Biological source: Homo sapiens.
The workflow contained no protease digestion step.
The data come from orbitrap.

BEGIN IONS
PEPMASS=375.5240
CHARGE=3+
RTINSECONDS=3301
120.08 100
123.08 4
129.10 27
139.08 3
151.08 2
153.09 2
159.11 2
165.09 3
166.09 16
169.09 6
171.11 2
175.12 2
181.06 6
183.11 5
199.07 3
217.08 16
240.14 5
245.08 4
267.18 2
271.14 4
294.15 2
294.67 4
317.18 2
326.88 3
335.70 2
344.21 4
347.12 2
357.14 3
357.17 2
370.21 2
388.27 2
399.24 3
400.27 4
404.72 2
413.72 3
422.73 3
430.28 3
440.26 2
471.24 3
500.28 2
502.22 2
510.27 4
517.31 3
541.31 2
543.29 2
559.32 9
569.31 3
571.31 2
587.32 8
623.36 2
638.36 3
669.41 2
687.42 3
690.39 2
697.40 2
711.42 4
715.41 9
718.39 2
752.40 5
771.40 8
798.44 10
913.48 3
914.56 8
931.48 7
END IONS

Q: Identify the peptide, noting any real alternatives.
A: DEKELRTSF (very strong, 99%)

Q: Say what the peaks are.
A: 120.08: immonium F | 166.09: y1 | 217.08: a2 | 245.08: b2 | 399.24: ELR internal | 471.24: b8-H2O++ | 500.28: ELRT internal | 502.22: b4 | 510.27: y4 | 623.36: y5 | 752.40: y6 | 771.40: b6

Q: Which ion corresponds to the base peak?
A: m/z 120.08 is due to immonium F, that is, the immonium ion of phenylalanine.

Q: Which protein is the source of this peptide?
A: DNA-(apurinic or apyrimidinic site) endonuclease 2 (APEX2, Q9UBZ4), residues 447 to 455.

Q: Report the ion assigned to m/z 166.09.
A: m/z 166.09 is due to y1, that is, the last residue (F), charge 1+.

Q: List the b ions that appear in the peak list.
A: b2, b4 and b6.